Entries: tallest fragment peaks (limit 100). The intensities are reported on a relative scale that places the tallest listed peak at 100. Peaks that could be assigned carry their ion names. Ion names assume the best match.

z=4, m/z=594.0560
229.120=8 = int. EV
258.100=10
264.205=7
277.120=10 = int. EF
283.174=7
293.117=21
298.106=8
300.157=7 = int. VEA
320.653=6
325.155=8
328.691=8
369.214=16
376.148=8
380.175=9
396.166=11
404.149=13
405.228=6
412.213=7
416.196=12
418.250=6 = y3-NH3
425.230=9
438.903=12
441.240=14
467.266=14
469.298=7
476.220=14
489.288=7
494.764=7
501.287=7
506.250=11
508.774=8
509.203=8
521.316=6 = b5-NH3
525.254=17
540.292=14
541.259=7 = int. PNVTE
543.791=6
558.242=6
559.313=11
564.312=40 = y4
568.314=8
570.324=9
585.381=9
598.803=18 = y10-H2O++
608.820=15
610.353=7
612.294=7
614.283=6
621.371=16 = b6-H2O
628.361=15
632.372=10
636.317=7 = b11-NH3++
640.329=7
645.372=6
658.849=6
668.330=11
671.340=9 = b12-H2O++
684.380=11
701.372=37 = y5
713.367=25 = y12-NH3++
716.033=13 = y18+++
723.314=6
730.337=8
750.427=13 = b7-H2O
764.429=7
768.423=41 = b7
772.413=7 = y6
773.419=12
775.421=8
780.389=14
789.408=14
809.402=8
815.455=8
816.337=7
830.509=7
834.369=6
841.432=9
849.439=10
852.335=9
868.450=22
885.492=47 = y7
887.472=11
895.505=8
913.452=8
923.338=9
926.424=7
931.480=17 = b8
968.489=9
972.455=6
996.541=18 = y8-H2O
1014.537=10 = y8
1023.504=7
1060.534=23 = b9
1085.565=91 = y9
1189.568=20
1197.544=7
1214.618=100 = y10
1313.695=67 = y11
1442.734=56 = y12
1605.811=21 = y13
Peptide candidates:
1. VKPNVTEYEVEAELAHEFIR 0.99
Precursor mass error: -2.7 ppm
Intensity explained: 51%
Bond coverage: 11 of 19
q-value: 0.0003
Protein: Xaa-Pro aminopeptidase (SAMN05444388_109128, A0A1M5S5B0)
Protein's organism: Flavobacterium johnsoniae
Measured neutral mass: 2372.195 Da
Specificity: one end was not made by the enzyme
Order not shown by the fragments: V1-K2, P3-E7, E17-R20

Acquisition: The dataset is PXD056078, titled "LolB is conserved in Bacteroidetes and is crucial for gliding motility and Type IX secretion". Organism of origin: Flavobacterium johnsoniae. Proteolysis: trypsin. Spectra from timsTOF Pro.